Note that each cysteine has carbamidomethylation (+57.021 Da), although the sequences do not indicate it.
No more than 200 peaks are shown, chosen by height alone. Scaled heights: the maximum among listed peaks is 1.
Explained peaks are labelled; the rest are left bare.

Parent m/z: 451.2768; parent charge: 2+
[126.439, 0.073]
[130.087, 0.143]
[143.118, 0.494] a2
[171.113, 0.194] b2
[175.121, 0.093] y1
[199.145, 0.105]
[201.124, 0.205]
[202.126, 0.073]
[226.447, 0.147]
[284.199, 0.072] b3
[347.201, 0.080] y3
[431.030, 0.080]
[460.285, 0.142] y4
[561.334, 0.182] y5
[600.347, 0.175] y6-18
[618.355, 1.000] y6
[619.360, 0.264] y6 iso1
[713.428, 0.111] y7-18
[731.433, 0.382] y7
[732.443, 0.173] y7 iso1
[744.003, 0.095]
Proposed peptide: GLIGTITAR (0.99)
PTMs: none
Chemical formula: C39H72N12O12
Theoretical neutral mass: 900.5393 Da
Error: -0.2 ppm
Bond coverage: 6 of 8
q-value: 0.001
Residues whose order the peaks leave open: G1-L2, T7-A8

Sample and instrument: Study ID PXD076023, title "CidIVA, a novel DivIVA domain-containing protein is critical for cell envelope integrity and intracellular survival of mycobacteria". The study examines the function of DivIVA-domain proteins of Mycobacterium smegmatis, here the interaction partners of Msm5083 in lipid biogenesis. Anti-FLAG immunoprecipitates from a strain expressing 3XFLAG-tagged Msm5083 and from a control strain carrying the empty 3XFLAG vector, both grown 12 h, were compared in four biological replicates each. FLAG immunoprecipitation from cell lysates; reduction with TCEP, alkylation with iodoacetamide, trypsin digestion 16 h at 37 °C, C18 cleanup; LC-MS/MS on Orbitrap, Proteome Discoverer results. The peptides come from proteins digested with trypsin. Tandem mass spectra were obtained on orbitrap by means of HCD fragmentation.